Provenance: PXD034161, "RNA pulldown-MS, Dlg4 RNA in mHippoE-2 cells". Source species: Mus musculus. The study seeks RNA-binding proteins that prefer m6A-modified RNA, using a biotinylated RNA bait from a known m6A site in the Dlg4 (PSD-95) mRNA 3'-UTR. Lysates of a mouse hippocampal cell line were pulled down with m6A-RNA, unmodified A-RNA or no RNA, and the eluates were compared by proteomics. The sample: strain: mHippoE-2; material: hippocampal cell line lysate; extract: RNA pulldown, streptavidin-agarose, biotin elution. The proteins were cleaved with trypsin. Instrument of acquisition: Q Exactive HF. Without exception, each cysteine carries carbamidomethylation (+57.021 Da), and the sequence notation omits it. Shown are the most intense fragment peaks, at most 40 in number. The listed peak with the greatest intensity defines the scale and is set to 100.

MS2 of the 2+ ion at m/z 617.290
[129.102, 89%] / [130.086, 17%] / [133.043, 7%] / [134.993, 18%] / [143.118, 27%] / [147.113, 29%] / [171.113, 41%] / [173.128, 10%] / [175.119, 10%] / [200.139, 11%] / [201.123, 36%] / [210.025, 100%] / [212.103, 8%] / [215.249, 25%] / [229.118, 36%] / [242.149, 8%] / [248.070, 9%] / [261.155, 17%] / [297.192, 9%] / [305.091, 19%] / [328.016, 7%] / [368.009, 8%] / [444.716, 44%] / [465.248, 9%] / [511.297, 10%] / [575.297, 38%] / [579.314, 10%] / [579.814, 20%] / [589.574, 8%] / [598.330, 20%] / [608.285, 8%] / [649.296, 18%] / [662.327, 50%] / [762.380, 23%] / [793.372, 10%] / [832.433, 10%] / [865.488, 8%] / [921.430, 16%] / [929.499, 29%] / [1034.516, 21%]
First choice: CSGPGLSPGM[+15.9949]VR
Confidence in the match: 0.99
Elemental formula: C49H84N16O17S2
Monoisotopic mass: 1232.5642 Da
Intensity explained: 23%
Cleavages seen: 6 of 11
Species: Mus musculus
Order taken from the database: C1-S2, G5-L6, P8-V11
Identified fragments:
662.327 → y6
575.297 → y5
598.330 → y6-CH4SO
305.091 → b3
175.119 → y1
511.297 → y5-CH4SO
832.433 → y8
248.070 → b2
465.248 → y9(2+)
212.103 → int(GPG)
865.488 → y9-CH4SO
608.285 → precursor-H2O(2+)
133.043 → a1